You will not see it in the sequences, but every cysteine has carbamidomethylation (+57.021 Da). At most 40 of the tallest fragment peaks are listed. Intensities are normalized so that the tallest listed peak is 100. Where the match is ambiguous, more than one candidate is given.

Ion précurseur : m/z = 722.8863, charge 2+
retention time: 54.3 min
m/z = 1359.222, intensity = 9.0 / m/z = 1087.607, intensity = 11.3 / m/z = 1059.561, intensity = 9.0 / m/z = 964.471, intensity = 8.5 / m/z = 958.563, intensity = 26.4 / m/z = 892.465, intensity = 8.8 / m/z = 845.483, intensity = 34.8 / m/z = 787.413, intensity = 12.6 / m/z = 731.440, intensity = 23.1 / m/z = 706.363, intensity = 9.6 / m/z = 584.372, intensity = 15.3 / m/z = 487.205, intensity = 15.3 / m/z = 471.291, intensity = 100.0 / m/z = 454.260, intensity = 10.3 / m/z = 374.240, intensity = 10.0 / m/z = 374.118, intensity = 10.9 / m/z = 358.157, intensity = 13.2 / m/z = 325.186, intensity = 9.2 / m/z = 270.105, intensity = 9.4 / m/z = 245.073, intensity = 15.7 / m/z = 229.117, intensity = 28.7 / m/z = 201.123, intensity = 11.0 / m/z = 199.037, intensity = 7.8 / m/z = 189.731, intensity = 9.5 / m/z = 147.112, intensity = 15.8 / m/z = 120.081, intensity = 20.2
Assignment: LDEELNFLPNIK
Chance of being right: 99%
Modified residues: none | Molecular formula: C66H105N15O21 | Precursor error: -2.0 ppm | Explained intensity: 82% | Cleavages seen: 9 of 11 | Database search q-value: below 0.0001 | Species: Caenorhabditis elegans | Stretches of unproven order: L1-D2, N10-I11
Fragment annotation: 120.081 = imm(F), 147.112 = y1, 201.123 = a2, 229.117 = b2, 245.073 = DE internal, 325.186 = LPN internal, 358.157 = b3, 374.118 = DEE internal, 374.240 = y3, 454.260 = y4-NH3, 471.291 = y4, 487.205 = b4, 584.372 = y5, 731.440 = y6, 845.483 = y7, 958.563 = y8, 1087.607 = y9

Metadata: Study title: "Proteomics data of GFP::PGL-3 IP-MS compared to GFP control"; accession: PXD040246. The sample was obtained from Caenorhabditis elegans. Proteins were digested with trypsin. For these measurements the instrument was Orbitrap Exploris 480 and fragmentation was done by HCD.